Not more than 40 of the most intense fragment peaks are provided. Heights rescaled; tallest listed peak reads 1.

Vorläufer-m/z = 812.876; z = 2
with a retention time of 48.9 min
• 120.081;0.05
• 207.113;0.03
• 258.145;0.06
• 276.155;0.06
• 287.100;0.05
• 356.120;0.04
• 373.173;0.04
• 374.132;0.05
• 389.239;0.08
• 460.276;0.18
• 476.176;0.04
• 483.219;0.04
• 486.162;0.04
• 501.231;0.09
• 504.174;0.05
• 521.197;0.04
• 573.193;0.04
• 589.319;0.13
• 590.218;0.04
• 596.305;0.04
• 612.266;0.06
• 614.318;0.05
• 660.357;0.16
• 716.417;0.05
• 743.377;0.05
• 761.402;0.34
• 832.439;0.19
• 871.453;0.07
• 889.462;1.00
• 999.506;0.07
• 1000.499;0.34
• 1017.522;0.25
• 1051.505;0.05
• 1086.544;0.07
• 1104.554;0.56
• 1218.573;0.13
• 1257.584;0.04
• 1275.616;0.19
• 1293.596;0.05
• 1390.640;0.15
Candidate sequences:
  FSDGNSQGATAEAIEK, probability 99%
Modified residues: none
Bond coverage: 12 of 15
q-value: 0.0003
Source protein: Collagen alpha-1(VI) chain (Col6a1, Q04857)
Residues: 939-954
Organism: Mus musculus
Cleavage: one end was not made by the enzyme
Annotated peaks: 120.081 -> imm(F); 207.113 -> a2; 258.145 -> y2-18; 276.155 -> y2; 287.100 -> internal DGN; 373.173 -> internal ATAE; 374.132 -> internal SDGN; 389.239 -> y3; 460.276 -> y4; 504.174 -> b5-17; 521.197 -> b5; 589.319 -> y5; 590.218 -> b6-18; 660.357 -> y6; 761.402 -> y7; 832.439 -> y8; 871.453 -> y9-18; 889.462 -> y9; 999.506 -> y10-18; 1000.499 -> y10-17; 1017.522 -> y10; 1086.544 -> y11-18; 1104.554 -> y11; 1275.616 -> y13; 1390.640 -> y14

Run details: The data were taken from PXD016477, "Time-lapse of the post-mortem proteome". The material is from Mus musculus. Dentaries cleaned, crushed, HCl-demineralised; pellet resuspended in ammonium bicarbonate/DTT/urea, trypsin digested; nano-LC C18 120 min gradient on Q Exactive, DDA top-10, label-free spectral counting. Sample conditions: strain: CBB6F1; material: mandible (dentary); genotype: wild type; treatment: post-mortem at 21 °C; time: 24 h post-mortem. The proteins were cleaved with trypsin. The peptides were measured on Q Exactive.